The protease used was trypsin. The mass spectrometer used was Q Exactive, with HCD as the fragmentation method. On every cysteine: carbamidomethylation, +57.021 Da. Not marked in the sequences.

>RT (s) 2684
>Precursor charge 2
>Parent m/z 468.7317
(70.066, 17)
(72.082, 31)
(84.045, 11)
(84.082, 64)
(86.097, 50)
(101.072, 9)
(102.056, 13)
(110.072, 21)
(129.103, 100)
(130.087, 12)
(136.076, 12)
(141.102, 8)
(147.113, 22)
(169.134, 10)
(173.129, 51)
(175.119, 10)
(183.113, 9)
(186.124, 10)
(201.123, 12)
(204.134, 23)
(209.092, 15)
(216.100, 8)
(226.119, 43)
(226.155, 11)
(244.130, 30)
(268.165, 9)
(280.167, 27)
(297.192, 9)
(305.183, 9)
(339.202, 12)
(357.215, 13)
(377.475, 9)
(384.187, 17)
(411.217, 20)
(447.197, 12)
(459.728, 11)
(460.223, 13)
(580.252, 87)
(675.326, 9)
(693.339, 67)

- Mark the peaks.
  y1 +R 175.119
y5 580.252
y6 +L 693.339
y7²⁺ +K 411.217
b2 +DK 244.130
b3 +L 357.215
b6 +GTC 675.326
b2-H2O 226.119
b3-H2O 339.202
precursor-H2O²⁺ 459.728
precursor-NH3²⁺ 460.223
Imm-K-NH3 84.082
Imm-L/I 86.097

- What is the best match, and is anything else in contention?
  DKLGTCSR, 98%

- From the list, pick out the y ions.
  y1, y5, y6 and y7.

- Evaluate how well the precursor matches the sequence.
  The expected m/z is 468.7320, making the error -0.7 ppm.

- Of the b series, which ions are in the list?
  b2, b3 and b6.